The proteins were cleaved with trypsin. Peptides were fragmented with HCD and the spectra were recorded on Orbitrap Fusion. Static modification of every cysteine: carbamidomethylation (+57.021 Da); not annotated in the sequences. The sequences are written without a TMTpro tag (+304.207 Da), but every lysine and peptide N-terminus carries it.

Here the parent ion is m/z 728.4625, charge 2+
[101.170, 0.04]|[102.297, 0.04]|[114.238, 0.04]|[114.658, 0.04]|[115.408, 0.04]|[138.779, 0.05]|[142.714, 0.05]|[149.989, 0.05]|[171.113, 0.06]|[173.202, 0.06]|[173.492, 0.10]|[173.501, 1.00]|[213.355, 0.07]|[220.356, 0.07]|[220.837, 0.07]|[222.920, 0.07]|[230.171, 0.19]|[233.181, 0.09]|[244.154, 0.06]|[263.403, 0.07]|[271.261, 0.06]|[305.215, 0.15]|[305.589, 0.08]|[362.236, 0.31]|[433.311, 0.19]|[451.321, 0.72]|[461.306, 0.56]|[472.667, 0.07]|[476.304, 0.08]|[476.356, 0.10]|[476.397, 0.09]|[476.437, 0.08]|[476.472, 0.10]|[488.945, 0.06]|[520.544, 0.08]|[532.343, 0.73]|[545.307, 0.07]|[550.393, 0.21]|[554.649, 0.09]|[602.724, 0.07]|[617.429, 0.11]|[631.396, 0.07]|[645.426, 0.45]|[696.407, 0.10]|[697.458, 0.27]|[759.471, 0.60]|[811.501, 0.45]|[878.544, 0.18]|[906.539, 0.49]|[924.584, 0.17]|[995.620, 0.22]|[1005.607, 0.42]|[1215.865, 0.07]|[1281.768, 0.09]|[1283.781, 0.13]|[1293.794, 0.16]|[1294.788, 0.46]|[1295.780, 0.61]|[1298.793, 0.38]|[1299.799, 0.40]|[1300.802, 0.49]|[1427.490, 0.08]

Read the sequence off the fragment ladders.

The precursor's neutral mass is 1454.910 Da, given m/z 728.4625 and charge 2+.

Beginning at water plus a proton (19.018), read the y ions from the C-terminus:
y1 451.321: +432.303 = K(+304.21)
y2 550.393: +99.072 = V
y3 697.458: +147.065 = F
y4 811.501: +114.043 = N
y5 924.584: +113.083 = L/I
y6 995.620: +71.036 = A
Going from the last y ion to the whole peptide (MH+): 460.30 = a gap that fits R, or G + V, after taking off the terminal +304.21 (order open)

The b ions, taken from the N-terminus, build up from a proton (1.007):
b1 362.236: +361.229 = G with the terminal +304.21
b2 461.306: +99.070 = V
b3 532.343: +71.037 = A
b4 645.426: +113.083 = L/I
b5 759.471: +114.045 = N
b6 906.539: +147.068 = F
b7 1005.607: +99.068 = V
Gap between the last b ion and the whole peptide (MH+, less water): 432.30 = K(+304.21)

The matched peptide reads GVAINFVK and has a calculated mass of 1454.911 Da. The steps do not tell L from I, so the letters chosen there are not shown by the ladders.

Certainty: 0.99
Explained peaks: 532.343: b3, 451.321: y1, 759.471: b5, 461.306: b2, 906.539: b6, 645.426: b4, 811.501: y4, 1005.607: b7, 362.236: b1, 697.458: y3, 995.620: y6, 550.393: y2, 433.311: a2, 878.544: a6, 924.584: y5, 305.215: tag ion, 617.429: a4, 171.113: int VA